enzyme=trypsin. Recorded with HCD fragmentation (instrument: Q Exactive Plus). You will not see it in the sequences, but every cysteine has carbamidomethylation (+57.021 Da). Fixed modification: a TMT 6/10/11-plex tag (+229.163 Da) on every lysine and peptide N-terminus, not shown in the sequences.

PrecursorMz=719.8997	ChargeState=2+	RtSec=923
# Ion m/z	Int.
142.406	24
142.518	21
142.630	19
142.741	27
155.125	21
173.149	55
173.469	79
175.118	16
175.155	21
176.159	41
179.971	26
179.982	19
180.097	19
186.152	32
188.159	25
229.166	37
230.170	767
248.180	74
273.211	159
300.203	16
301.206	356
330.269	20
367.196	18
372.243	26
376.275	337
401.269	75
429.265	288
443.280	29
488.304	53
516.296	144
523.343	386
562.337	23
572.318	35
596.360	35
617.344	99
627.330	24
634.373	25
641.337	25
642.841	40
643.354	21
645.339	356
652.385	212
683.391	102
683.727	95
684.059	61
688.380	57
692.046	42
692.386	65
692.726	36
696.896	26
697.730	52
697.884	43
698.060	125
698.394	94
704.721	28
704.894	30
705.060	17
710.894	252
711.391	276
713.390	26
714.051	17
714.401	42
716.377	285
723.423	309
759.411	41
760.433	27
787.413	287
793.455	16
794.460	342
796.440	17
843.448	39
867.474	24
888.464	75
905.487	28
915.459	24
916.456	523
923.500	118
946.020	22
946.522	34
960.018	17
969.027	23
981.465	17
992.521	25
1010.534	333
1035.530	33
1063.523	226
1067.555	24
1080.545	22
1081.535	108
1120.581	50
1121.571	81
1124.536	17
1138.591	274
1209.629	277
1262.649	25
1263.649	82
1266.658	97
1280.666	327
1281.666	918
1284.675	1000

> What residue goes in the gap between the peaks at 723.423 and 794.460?
Spacing 71.037 -> alanine (A), residue mass 71.037.

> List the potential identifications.
AQSEAAEFK
Confidence in the match: 0.99

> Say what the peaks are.
cleaved tag (230.17); a1 (273.21); b1 (301.21); y1 (376.28); a2 (401.27); b2 (429.27); a3 (488.30); b3 (516.30); y2 (523.34); a4 (617.34); b4-H2O (627.33); y3-H2O (634.37); b4 (645.34); y3 (652.39); a5 (688.38); p-H2O++ (710.89); p-NH3++ (711.39); b5 (716.38); y4 (723.42); b6 (787.41); y5 (794.46); a7 (888.46); y6-H2O (905.49); b7 (916.46); y6 (923.50); y7-H2O (992.52); y7 (1010.53); a8 (1035.53); b8 (1063.52); y8-H2O (1120.58); y8-NH3 (1121.57); y8 (1138.59)

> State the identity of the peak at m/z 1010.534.
The ion at m/z 1010.534 is y7, corresponding to the last 7 residues (SEAAEFK), charge 1+.

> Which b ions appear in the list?
b1, b2, b3, b4, b5, b6, b7 and b8.

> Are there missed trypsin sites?
It has none.

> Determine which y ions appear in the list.
y1, y2, y3, y4, y5, y6, y7 and y8.